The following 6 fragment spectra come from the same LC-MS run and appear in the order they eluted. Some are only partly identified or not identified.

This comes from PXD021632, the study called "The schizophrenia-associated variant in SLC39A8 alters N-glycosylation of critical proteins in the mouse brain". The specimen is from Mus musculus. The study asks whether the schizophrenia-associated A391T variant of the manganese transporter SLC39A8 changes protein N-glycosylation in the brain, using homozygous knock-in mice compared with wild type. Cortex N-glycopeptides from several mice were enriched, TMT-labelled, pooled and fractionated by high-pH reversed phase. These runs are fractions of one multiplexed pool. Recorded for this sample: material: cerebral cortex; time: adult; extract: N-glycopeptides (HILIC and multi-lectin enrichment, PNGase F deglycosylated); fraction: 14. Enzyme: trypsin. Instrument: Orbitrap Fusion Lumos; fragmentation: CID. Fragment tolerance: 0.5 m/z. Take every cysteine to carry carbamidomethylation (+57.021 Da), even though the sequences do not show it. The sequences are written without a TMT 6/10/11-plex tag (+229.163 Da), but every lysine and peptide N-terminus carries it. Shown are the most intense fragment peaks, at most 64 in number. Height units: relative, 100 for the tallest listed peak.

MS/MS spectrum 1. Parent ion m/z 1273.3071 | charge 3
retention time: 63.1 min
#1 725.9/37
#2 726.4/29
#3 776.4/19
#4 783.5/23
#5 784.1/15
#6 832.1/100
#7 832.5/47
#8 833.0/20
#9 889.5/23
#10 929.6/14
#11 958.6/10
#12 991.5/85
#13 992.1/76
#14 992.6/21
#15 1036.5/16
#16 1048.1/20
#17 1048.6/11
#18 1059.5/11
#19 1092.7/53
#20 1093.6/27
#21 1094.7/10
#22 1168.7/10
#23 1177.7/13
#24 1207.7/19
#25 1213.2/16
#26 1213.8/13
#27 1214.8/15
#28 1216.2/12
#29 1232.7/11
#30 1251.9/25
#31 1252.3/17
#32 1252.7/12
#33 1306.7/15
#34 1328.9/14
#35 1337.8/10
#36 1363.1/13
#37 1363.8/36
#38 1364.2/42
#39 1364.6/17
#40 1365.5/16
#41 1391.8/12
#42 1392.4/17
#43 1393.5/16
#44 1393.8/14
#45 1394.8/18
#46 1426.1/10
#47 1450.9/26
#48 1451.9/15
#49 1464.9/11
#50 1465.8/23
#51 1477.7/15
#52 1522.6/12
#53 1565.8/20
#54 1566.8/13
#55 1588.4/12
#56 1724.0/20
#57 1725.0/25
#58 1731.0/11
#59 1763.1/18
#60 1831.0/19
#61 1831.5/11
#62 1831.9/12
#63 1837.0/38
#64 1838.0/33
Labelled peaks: 929.6 (y8), 1092.7 (y9), 1207.7 (y10), 1393.8 (y12), 1464.9 (y13), 1565.8 (y14), 783.5 (y14++), 1724.0 (y16), 1837.0 (y17), 1391.8 (y24++), 776.4 (b6), 889.5 (b7), 1036.5 (b8), 1450.9 (b10), 725.9 (b10++), 832.1 (b12++), 991.5 (b15++), 1048.1 (b16++), 1177.7 (b19++), 1213.2 (b20++), 1168.7 (b19-H2O++), 1232.7 (b21-H2O++), 1451.9 (b10 isotope), 1566.8 (y14 isotope), 1838.0 (y17 isotope)
Candidate: EGGTMALFGKPDFGN[Deamidated]ISATAGEN[Deamidated]YSVVSWVPR 85% or another sequence or form 15%
Mass error: -2.1 ppm
Share of listed intensity explained: 47%

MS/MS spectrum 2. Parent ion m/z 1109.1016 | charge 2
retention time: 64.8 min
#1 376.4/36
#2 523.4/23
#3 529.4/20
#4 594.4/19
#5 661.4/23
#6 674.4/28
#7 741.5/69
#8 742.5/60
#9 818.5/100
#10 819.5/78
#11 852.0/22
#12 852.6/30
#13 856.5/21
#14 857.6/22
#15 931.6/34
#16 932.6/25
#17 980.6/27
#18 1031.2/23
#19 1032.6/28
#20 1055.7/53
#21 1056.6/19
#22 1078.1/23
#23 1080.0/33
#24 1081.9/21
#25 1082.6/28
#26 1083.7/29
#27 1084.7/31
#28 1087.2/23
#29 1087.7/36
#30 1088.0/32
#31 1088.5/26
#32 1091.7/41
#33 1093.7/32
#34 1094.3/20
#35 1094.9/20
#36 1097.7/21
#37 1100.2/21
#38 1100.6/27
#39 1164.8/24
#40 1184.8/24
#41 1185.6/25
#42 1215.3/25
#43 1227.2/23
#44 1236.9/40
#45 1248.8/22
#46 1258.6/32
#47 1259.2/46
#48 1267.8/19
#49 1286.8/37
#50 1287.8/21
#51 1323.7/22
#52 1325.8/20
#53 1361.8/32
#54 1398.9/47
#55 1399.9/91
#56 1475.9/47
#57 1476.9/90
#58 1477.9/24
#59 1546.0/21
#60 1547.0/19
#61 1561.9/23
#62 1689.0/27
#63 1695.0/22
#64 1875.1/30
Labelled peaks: 376.4 (y1), 523.4 (y2), 594.4 (y3), 741.5 (y4), 856.5 (y5), 1084.7 (y7), 1185.6 (y8), 1286.8 (y9), 1399.9 (y10), 1689.0 (y13), 1875.1 (y14), 529.4 (b2), 818.5 (b5), 931.6 (b6), 1032.6 (b7), 1248.8 (b9), 1361.8 (b10), 1476.9 (b11), 1695.0 (b13), 1100.2 (p-H2O++), 932.6 (b6 isotope), 1287.8 (y9 isotope), 1477.9 (b11 isotope)
Candidate: LWSSN[Deamidated]LTTN[Deamidated]IDFAFK 85% or another sequence or form 15%
Mass error: +5.2 ppm
Share of listed intensity explained: 41%

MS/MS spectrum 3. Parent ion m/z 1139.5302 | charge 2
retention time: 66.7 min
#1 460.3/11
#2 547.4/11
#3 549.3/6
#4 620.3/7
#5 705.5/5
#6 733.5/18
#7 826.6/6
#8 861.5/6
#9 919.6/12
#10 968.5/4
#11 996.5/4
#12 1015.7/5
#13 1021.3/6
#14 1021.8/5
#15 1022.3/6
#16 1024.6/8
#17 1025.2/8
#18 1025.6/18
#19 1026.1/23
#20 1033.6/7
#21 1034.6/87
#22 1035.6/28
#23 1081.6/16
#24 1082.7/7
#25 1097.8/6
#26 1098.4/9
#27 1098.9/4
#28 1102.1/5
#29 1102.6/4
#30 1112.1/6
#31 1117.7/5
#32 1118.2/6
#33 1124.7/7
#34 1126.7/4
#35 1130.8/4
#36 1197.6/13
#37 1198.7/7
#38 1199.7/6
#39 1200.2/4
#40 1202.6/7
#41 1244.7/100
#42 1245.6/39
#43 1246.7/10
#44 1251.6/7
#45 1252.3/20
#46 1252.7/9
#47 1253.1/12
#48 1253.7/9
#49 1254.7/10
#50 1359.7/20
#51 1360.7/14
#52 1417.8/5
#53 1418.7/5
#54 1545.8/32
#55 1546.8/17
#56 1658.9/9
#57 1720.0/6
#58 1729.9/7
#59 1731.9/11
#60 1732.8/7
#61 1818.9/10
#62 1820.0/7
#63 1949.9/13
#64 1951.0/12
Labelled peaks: 549.3 (y5), 620.3 (y6), 861.5 (y8), 1024.6 (y9), 1081.6 (y10), 1244.7 (y11), 1359.7 (y12), 1545.8 (y13), 1731.9 (y14), 1818.9 (y15), 1949.9 (y16), 460.3 (b2), 547.4 (b3), 919.6 (b5), 1034.6 (b6), 1197.6 (b7), 1254.7 (b8), 1417.8 (b9), 1658.9 (b11), 1729.9 (b12), 705.5 (a4), 733.5 (y7 or b4), 1130.8 (p-H2O++), 1035.6 (b6 isotope), 1082.7 (y10 isotope), 1198.7 (b7 isotope), 1245.6 (y11 isotope), 1360.7 (y12 isotope), 1418.7 (b9 isotope), 1546.8 (y13 isotope), 1732.8 (y14 isotope), 1820.0 (y15 isotope), 1951.0 (y16 isotope)
Candidate: VMSWWDYGYQIAGMAN[Deamidated]R 90%
Mass error: -4.0 ppm
Share of listed intensity explained: 71%

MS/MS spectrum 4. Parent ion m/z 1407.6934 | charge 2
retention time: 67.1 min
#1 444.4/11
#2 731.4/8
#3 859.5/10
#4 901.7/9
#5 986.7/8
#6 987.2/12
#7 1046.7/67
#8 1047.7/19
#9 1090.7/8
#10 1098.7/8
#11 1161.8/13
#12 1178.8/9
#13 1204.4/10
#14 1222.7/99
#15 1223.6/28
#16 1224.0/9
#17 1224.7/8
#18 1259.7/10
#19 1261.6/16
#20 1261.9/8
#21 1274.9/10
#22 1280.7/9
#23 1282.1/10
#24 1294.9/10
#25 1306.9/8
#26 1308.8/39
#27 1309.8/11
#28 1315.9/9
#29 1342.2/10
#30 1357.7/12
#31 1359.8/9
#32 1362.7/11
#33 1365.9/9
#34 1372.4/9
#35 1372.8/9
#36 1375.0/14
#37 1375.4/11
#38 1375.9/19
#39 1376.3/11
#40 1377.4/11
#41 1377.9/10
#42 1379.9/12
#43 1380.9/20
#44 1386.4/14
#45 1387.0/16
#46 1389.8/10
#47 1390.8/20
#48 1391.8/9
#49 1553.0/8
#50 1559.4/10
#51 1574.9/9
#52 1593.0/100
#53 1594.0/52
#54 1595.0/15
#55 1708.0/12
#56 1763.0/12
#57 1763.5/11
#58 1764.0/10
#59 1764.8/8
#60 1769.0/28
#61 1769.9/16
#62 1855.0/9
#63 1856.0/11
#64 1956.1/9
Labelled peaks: 1046.7 (y10), 1161.8 (y11), 1274.9 (y12), 1593.0 (y15), 1708.0 (y16), 1855.0 (y17), 1956.1 (y18), 444.4 (b2), 731.4 (b4), 859.5 (b5), 1222.7 (b8), 1380.9 (b10), 1769.0 (b13), 1574.9 (y15-H2O), 1090.7 (b7-NH3), 1362.7 (b10-H2O), 1047.7 (y10 isotope), 1223.6 (b8 isotope), 1594.0 (y15 isotope), 1769.9 (b13 isotope), 1856.0 (y17 isotope)
Candidate: VDWTQTFN[Deamidated]GTCLN[Deamidated]FSGLGLSLPR 90%
Mass error: -6.2 ppm
Share of listed intensity explained: 53%

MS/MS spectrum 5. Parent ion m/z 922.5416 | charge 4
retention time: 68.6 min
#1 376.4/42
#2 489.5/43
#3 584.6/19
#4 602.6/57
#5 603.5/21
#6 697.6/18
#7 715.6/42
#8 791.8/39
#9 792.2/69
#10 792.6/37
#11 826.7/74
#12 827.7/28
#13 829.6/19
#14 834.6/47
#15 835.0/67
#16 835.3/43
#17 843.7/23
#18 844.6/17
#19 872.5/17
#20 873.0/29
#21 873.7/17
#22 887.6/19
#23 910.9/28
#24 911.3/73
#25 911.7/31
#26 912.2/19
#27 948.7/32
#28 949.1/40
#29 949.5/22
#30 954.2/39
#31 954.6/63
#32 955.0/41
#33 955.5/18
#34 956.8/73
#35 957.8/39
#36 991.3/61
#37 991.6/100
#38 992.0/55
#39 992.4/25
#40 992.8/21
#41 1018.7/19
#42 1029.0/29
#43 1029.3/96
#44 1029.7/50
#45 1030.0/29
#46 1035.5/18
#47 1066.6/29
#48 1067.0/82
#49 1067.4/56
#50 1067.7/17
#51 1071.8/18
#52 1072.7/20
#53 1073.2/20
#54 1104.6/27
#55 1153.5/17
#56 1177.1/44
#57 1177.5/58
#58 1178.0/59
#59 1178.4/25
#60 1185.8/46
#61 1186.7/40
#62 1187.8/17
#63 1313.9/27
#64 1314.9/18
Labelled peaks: 376.4 (y1), 489.5 (y2), 602.6 (y3), 715.6 (y4), 843.7 (y5), 956.8 (y6), 1071.8 (y7), 1313.9 (y9), 1072.7 (y14++), 835.0 (y15+++), 954.6 (y18+++), 697.6 (b4), 826.7 (b5), 1185.8 (b8), 792.2 (b14+++), 911.3 (b17+++), 1104.6 (b22+++), 584.6 (b3 or y3-H2O), 603.5 (y3 isotope), 827.7 (b5 isotope), 957.8 (y6 isotope), 1186.7 (b8 isotope), 1314.9 (y9 isotope)
Candidate: LQLLEPFDKWDGKDLEDLQILIK with an M+1 precursor 75% or LQLLEPFDKWDGKDLEDLQ[Deamidated]ILIK 10% or another sequence or form 15%
A deamidated peptide is hard to tell from a heavier isotope of the unmodified one.

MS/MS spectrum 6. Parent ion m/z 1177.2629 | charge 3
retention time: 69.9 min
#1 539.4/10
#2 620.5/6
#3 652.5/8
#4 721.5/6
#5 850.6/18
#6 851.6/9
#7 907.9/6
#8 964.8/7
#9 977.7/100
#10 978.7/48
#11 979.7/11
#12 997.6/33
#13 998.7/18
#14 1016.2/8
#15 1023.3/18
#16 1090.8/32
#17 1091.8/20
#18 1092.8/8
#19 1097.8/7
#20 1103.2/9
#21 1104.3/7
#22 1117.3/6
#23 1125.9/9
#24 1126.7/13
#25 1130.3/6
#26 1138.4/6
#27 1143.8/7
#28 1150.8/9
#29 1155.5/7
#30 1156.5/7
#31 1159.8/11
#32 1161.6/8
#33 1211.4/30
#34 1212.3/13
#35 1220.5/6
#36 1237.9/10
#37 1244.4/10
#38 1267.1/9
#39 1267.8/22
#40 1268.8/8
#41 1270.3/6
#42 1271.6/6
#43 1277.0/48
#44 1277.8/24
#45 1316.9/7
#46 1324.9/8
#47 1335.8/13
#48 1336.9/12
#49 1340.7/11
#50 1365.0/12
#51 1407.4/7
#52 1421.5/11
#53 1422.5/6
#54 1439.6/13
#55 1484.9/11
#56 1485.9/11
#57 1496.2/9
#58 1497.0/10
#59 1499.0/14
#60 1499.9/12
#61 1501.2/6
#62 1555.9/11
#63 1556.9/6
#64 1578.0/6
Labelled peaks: 539.4 (y2), 652.5 (y3), 977.7 (y6), 1090.8 (y7), 1237.9 (y8), 1324.9 (y9), 1484.9 (y10), 1267.1 (y19++), 1340.7 (y20++), 620.5 (b3), 721.5 (b4), 850.6 (b5), 997.6 (b6), 1335.8 (b9), 1499.0 (b10), 1277.0 (b19++), 1578.0 (b24++), 1316.9 (b20-H2O++), 851.6 (b5 isotope), 978.7 (y6 isotope), 998.7 (b6 isotope), 1091.8 (y7 isotope), 1336.9 (b9 isotope), 1485.9 (y10 isotope), 1499.9 (b10 isotope)
Candidate: NIYTEFPQLYN[Deamidated]N[Deamidated]SMVCSFLPEVIYK 40% or NIYTEFPQLYNN[Deamidated]SMVCSFLPEVIYK with an M+1 precursor 15% or NIYTEFPQLYN[Deamidated]NSMVCSFLPEVIYK with an M+1 precursor 10% or NIYTEFPQ[Deamidated]LYNN[Deamidated]SMVCSFLPEVIYK 10% or another sequence or form 25%